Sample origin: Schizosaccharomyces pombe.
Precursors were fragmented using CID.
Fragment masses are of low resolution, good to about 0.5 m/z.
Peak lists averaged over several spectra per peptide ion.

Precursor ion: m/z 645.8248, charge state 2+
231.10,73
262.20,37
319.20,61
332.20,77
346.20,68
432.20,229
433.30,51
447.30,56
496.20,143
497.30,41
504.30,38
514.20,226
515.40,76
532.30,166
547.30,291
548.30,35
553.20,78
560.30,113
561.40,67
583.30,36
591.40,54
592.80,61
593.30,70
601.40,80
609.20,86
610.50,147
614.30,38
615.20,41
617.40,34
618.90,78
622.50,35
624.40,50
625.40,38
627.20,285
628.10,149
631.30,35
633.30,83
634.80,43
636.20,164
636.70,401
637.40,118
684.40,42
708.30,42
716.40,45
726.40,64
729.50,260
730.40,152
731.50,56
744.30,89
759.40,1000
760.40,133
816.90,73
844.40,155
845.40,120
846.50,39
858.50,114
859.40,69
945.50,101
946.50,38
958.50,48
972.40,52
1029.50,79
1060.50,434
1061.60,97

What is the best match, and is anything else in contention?
TEDSVIVDLGDK
Estimated probability: 99%
Competing matches: none

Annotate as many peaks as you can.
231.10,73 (b(2))
262.20,37 (y(2))
319.20,61 (y(3))
332.20,77 (?)
346.20,68 (b(3))
432.20,229 (y(4))
433.30,51 (y(4) M+1)
447.30,56 (?)
496.20,143 (?)
497.30,41 (?)
504.30,38 (a(5))
514.20,226 (b(5)-H2O)
515.40,76 (?)
532.30,166 (b(5))
547.30,291 (y(5))
548.30,35 (y(5) M+1)
553.20,78 (?)
560.30,113 (?)
561.40,67 (?)
583.30,36 (?)
591.40,54 (?)
592.80,61 (?)
593.30,70 (?)
601.40,80 (?)
609.20,86 (?)
610.50,147 (?)
614.30,38 (?)
615.20,41 (?)
617.40,34 (?)
618.90,78 (?)
622.50,35 (?)
624.40,50 (?)
625.40,38 (?)
627.20,285 (b(6)-H2O)
628.10,149 (b(6)-H2O M+1)
631.30,35 (?)
633.30,83 (?)
634.80,43 (?)
636.20,164 (?)
636.70,401 (p-H2O++)
637.40,118 (?)
684.40,42 (?)
708.30,42 (?)
716.40,45 (a(7))
726.40,64 (b(7)-H2O)
729.50,260 (?)
730.40,152 (?)
731.50,56 (?)
744.30,89 (b(7))
759.40,1000 (y(7))
760.40,133 (y(7) M+1)
816.90,73 (?)
844.40,155 (?)
845.40,120 (?)
846.50,39 (?)
858.50,114 (y(8))
859.40,69 (b(8))
945.50,101 (y(9))
946.50,38 (y(9) M+1)
958.50,48 (?)
972.40,52 (b(9))
1029.50,79 (b(10))
1060.50,434 (y(10))
1061.60,97 (y(10) M+1)

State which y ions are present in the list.
y2, y3, y4, y5, y7, y8, y9 and y10.

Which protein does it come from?
rRNA biogenesis protein rrp5 (rrp5, O74835), residues 677 to 688.

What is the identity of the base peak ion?
The ion observed at m/z 759.40 is y(7). It represents the last 7 residues (IVDLGDK), charge 1+.

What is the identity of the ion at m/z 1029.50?
m/z 1029.50 is identified as b(10), representing the first 10 residues (TEDSVIVDLG), charge 1+.